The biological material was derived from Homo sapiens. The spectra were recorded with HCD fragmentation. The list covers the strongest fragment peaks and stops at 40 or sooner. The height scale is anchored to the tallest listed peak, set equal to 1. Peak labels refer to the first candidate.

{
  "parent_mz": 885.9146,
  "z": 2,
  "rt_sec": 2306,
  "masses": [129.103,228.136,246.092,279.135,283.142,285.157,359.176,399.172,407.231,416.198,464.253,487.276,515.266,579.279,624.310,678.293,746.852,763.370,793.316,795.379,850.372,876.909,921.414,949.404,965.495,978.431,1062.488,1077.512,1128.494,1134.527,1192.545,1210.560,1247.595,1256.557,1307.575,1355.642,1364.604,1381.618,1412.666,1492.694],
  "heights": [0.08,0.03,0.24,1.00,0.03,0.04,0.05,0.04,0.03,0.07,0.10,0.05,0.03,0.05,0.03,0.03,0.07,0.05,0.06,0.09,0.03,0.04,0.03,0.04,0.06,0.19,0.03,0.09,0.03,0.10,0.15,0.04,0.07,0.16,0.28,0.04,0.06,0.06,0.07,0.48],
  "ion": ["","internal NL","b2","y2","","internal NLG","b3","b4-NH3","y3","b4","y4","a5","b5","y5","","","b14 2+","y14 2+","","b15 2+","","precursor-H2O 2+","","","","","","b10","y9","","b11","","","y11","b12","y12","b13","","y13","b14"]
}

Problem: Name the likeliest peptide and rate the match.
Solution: MNLGVGAYRDDN[+0.9840]GKPY
Estimated confidence: secure

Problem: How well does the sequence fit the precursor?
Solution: The error is +5.8 ppm relative to the theoretical m/z of 885.9094.

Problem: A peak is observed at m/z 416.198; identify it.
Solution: The signal at m/z 416.198 corresponds to b4, namely the first 4 residues (MNLG), charge 1+.